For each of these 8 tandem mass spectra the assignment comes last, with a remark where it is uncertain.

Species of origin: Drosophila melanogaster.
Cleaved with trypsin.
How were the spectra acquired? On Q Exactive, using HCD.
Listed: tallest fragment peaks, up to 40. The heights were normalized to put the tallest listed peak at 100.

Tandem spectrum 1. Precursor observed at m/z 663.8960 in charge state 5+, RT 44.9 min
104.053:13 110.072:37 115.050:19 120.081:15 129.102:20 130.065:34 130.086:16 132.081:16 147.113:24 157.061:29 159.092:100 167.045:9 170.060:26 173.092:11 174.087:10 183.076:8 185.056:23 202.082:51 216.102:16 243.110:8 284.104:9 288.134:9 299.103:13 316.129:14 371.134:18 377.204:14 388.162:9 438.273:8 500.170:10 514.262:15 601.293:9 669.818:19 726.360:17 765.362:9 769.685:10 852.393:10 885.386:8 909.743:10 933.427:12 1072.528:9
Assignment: unassigned

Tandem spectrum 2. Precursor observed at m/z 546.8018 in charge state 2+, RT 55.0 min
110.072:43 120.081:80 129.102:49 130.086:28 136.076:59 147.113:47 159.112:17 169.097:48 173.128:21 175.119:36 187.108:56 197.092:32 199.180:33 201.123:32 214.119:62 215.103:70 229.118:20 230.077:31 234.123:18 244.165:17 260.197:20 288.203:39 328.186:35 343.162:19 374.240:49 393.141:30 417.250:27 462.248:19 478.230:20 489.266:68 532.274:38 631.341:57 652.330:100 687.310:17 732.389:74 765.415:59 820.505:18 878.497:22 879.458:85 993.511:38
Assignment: unassigned

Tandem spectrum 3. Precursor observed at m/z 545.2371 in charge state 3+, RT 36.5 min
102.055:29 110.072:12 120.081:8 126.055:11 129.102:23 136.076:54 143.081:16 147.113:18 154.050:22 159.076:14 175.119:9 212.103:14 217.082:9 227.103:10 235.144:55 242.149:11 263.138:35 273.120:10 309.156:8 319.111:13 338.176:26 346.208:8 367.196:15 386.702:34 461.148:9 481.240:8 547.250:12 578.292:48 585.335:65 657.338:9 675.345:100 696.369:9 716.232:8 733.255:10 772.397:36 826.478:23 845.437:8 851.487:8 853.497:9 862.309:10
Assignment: none found

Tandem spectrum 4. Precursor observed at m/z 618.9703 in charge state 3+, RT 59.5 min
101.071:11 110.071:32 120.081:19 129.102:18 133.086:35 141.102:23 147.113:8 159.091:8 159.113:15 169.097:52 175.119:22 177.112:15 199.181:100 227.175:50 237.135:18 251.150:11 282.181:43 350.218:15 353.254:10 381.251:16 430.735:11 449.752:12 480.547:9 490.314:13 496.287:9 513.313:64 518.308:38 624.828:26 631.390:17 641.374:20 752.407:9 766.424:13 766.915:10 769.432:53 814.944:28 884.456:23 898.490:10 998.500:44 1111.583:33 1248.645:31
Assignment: unknown

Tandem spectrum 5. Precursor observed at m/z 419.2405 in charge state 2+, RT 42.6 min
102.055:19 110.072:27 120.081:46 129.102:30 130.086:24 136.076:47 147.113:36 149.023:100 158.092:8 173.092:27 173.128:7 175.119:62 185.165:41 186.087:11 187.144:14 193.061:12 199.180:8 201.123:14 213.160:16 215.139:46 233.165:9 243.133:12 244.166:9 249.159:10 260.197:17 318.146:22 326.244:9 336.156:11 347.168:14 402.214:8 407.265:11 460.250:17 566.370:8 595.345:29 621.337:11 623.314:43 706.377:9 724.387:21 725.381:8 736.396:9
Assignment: LESTFLK
Posterior probability: 90%
Lower-ranked matches: none
Formula: C39H64N8O12; Intensity explained: 38%; Backbone bonds with an ion: 5 of 6
Labelled peaks: 147.11 y1+; 260.20 y2+; 407.27 y3+; 595.35 y5+; 724.39 y6+; 243.13 b2+; 129.10 y1-H2O+; 130.09 y1-NH3+; 706.38 y6-H2O+; 215.14 a2+; 318.15 internal-STF-H2O; 336.16 internal-STF; 102.06 E immonium; 120.08 F immonium

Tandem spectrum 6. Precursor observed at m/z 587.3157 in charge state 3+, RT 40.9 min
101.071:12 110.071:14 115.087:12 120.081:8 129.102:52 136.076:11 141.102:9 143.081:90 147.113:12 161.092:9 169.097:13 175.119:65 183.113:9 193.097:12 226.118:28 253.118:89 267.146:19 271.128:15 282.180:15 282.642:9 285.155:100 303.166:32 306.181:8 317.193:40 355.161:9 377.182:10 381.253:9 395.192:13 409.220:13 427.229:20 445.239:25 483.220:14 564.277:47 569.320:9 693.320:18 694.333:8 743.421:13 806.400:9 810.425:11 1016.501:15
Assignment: no reliable match

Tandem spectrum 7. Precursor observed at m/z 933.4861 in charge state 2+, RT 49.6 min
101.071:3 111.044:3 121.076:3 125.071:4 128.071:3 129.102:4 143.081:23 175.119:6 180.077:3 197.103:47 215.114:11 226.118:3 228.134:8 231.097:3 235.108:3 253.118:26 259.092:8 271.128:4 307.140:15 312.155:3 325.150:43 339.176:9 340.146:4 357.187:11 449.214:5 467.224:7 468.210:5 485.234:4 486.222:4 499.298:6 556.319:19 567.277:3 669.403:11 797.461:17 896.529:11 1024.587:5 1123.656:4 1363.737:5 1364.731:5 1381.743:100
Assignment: no confident match

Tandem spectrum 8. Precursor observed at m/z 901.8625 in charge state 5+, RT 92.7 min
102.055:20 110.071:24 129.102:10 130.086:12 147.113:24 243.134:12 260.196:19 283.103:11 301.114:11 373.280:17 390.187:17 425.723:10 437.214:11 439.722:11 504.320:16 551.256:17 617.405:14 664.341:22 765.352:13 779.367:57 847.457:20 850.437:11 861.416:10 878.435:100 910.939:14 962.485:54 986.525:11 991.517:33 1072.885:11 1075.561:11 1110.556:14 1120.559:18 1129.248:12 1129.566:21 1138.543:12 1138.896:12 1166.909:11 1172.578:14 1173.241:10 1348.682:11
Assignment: unknown